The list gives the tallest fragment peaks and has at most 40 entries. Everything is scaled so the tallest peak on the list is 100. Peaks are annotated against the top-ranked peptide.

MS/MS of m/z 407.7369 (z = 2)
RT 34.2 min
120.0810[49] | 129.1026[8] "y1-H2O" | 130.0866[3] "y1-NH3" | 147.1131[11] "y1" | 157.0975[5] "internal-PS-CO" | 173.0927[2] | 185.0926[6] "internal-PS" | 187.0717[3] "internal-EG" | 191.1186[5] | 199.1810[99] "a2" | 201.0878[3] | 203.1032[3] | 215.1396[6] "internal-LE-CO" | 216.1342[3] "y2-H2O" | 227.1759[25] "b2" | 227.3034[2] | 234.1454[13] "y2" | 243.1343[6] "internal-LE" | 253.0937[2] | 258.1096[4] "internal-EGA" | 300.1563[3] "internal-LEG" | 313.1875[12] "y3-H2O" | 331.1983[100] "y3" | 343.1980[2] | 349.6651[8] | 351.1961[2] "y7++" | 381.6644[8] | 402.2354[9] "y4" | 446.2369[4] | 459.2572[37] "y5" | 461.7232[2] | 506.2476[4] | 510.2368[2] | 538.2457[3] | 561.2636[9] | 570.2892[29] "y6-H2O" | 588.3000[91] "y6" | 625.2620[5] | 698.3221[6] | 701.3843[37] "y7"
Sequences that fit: {"LLEGAPSK": 0.99}
Mods: none | Calculated mass: 813.4596 Da | Precursor mass error: -0.5 ppm | Share of listed intensity explained: 81% | Cleavages seen: 7 of 7 | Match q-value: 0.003 | Protein match: Probable nucleolar protein 5-2 (NOP5-2, Q9MAB3) | Location: 64-71 | Protein's organism: Arabidopsis thaliana

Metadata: The sample was prepared from Arabidopsis thaliana. Conditions of this sample: strain: Col-0; material: seedlings, 7-day-old; extract: streptavidin pull-down of biotinylated proteins, on-bead trypsin digest. Digestion enzyme: trypsin. Note that the data were acquired on Orbitrap Exploris 480 with HCD fragmentation.